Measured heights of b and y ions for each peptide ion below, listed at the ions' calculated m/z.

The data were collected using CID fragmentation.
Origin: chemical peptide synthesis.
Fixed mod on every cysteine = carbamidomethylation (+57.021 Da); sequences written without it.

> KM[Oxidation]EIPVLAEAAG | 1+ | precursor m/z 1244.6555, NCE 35
405.180 1 b3
518.264 5 b4
615.317 1 b5
714.385 13 b6
727.398 54 y8
827.470 21 b7
840.483 10 y9
898.507 26 b8
969.525 4 y10
1027.549 54 b9
1098.586 61 b10
1116.561 4 y11
1169.623 100 b11

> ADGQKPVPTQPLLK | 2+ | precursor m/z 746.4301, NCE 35
244.093 1 b3
260.197 2 y2
348.687 1 b7^2
372.151 7 b4
373.281 1 y3
397.214 1 b8^2
398.750 1 y7^2
448.284 1 y8^2
470.334 15 y4
496.811 1 y9^2
500.246 3 b5
511.767 1 b10^2
560.858 6 y10^2
597.299 2 b6
598.392 1 y5
616.835 2 b12^2
624.887 1 y11^2
653.398 50 y12^2
673.377 2 b13^2
696.367 14 b7
699.440 1 y6
710.912 2 y13^2
793.420 1 b8
796.493 31 y7
894.468 1 b9
895.561 3 y8
992.614 100 y9
1022.527 11 b10
1119.579 1 b11
1120.709 5 y10
1232.663 4 b12
1248.767 1 y11
1305.789 1 y12
1345.747 4 b13

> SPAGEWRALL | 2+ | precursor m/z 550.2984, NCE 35
185.092 7 b2
245.186 5 y2
256.129 8 b3
313.151 4 b4
316.223 1 y3
392.690 5 b7^2
394.227 1 y6^2
422.737 1 y7^2
428.209 16 b8^2
442.193 13 b5
458.256 5 y8^2
472.324 11 y4
484.751 100 b9^2
506.782 25 y9^2
628.273 4 b6
658.404 25 y5
784.374 9 b7
787.446 9 y6
844.468 25 y7
855.411 13 b8
915.505 15 y8
968.495 11 b9
1012.557 1 y9

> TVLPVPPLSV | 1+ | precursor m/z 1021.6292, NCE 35
314.207 1 b3
318.202 1 y3
411.260 1 b4
415.255 2 y4
510.329 2 b5
512.308 100 y5
607.381 1 b6
611.376 1 y6
704.434 1 b7
708.429 38 y7
817.518 10 b8
821.513 25 y8
904.550 18 b9
920.582 1 y9

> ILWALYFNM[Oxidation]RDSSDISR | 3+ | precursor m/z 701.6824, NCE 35
227.175 3 b2
262.151 1 y2
289.151 1 y5^2
375.235 2 y3
390.180 1 y7^2
413.255 3 b3
468.231 3 y8^2
484.292 9 b4
490.262 6 y4
541.748 2 y9^2
577.294 3 y5
597.376 12 b5
598.770 9 y10^2
662.847 3 b10^2
664.326 10 y6
672.304 25 y11^2
720.361 3 b11^2
753.836 46 y12^2
760.439 7 b6
763.877 3 b12^2
779.353 1 y7
810.378 34 y13^2
845.896 37 y14^2
864.906 1 b14^2
907.508 5 b7
921.448 2 b15^2
935.454 1 y8
938.936 100 y15^2
995.478 4 y16^2
1021.551 1 b8
1168.586 1 b9
1196.532 1 y10

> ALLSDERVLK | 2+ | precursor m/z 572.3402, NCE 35
185.128 13 b2
260.197 4 y2
298.213 9 b3
322.708 1 y5^2
359.265 2 y3
380.222 2 y6^2
385.245 4 b4
393.211 4 b7^2
423.738 9 y7^2
442.745 2 b8^2
480.280 100 y8^2
499.287 2 b9^2
500.271 10 b5
515.366 19 y4
536.822 17 y9^2
629.314 4 b6
644.409 41 y5
759.436 19 y6
785.415 7 b7
846.468 63 y7
884.484 27 b8
959.552 37 y8
997.568 54 b9
1072.636 1 y9

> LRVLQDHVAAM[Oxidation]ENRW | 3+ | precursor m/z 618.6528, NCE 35
181.103 1 y2^2
185.134 2 b3^2
205.097 24 y1
238.124 1 y3^2
270.192 4 b2
361.198 7 y2
363.219 3 b6^2
369.261 5 b3
376.163 3 y5^2
431.748 45 b7^2
447.200 6 y7^2
475.241 11 y3
481.283 50 b8^2
496.735 5 y8^2
516.801 85 b9^2
552.320 28 b10^2
604.284 74 y4
610.404 40 b5
625.837 7 b11^2
690.359 18 b12^2
725.430 27 b6
743.349 11 y12^2
747.380 14 b13^2
751.319 22 y5
792.883 10 y13^2
822.356 22 y6
825.431 100 b14^2
862.489 23 b7
893.393 35 y7
961.558 5 b8
992.462 13 y8
1032.595 27 b9
1103.632 1 b10
1129.521 1 y9

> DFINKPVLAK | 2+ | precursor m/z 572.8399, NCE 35
218.150 9 y2
263.103 30 b2
264.181 3 y5^2
328.229 2 y6^2
331.234 9 y3
358.192 9 b6^2
376.187 12 b3
385.250 15 y7^2
430.302 3 y4
441.792 67 y8^2
464.269 2 b8^2
490.230 6 b4
499.787 2 b9^2
515.326 100 y9^2
527.355 55 y5
618.325 1 b5
655.450 26 y6
715.377 1 b6
769.493 80 y7
814.446 7 b7
882.577 24 y8
927.530 14 b8
998.567 21 b9
1029.646 1 y9